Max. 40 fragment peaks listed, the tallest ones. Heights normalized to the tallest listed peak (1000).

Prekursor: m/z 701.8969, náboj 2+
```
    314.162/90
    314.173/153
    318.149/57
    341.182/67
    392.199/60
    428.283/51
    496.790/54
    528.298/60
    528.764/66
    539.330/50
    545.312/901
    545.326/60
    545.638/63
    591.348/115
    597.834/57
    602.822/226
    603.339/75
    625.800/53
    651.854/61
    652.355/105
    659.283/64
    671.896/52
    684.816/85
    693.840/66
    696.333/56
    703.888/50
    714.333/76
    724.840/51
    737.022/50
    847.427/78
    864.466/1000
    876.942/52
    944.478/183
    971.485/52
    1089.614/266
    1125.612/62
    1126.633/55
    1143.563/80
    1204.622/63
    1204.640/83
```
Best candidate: VVDPKPYLVGGMK, 99%
Monoisotopic mass: 1401.7690 Da | Error: +7.3 ppm | Intensity explained: 63% | Cleavages seen: 7 of 12 | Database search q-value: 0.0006 | Protein match: GTPase (NEF87_004676, A0ABY6I0P9) | Taxon: Candidatus Lokiarchaeum | Observed mass: 1401.779 Da | Order taken from the database: P6-V9, M12-K13
Assignments:
* 314.173 = b3
* 318.149 = y3-NH3
* 341.182 = int DPK
* 392.199 = y4
* 496.790 = y9++
* 545.312 = y10++
* 602.822 = y11++
* 652.355 = y12++
* 847.427 = y8-NH3
* 864.466 = y8
* 1089.614 = y10
* 1125.612 = b11
* 1204.640 = y11

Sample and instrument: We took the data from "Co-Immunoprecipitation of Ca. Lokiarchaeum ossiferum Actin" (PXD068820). Sample: Candidatus Lokiarchaeum ossiferum. Protease for the digest: trypsin. Mass spectrometer: timsTOF HT.